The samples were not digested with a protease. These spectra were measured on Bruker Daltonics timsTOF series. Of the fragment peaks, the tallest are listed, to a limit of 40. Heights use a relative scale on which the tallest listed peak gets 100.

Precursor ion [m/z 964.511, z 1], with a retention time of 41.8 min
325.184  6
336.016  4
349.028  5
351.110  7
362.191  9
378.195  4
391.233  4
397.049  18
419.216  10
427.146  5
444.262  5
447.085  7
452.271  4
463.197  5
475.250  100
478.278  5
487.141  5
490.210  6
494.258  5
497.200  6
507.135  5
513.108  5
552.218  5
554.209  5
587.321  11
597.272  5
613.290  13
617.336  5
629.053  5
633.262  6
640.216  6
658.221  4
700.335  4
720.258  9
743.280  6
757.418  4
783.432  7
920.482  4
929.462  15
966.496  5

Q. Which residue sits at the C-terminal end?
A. That is tyrosine (Y).

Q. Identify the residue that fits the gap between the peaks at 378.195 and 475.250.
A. The gap amounts to 97.055; the matching residue is proline (P) at residue mass 97.053.

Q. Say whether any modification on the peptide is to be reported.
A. The answer is no.

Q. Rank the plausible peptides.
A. GTFIAPPVY, 98%

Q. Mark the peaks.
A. 378.20 is y3+; 391.23 is a4+; 419.22 is b4+; 475.25 is y4+; 587.32 is b6+; 783.43 is b8+